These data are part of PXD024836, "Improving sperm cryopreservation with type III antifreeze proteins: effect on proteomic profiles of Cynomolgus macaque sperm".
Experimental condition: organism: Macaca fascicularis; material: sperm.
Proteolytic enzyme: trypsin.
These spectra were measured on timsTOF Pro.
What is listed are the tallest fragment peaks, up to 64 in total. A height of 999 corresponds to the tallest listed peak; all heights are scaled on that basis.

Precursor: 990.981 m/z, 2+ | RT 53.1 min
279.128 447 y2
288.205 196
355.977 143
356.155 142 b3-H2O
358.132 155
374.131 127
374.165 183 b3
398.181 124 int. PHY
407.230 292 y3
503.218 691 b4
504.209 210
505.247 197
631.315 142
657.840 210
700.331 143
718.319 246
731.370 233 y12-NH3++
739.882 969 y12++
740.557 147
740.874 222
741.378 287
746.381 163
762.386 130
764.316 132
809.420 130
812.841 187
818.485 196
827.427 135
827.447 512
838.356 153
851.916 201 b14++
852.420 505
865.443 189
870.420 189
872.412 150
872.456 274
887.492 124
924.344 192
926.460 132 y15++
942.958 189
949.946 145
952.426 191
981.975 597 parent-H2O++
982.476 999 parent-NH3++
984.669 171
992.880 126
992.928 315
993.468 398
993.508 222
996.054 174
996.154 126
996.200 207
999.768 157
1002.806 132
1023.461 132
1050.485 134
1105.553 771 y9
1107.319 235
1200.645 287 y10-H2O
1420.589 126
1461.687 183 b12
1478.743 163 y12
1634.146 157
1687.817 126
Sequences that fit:
  ELMEPYIPHYTSLKPY - outside chance
Measured neutral mass: 1979.947 Da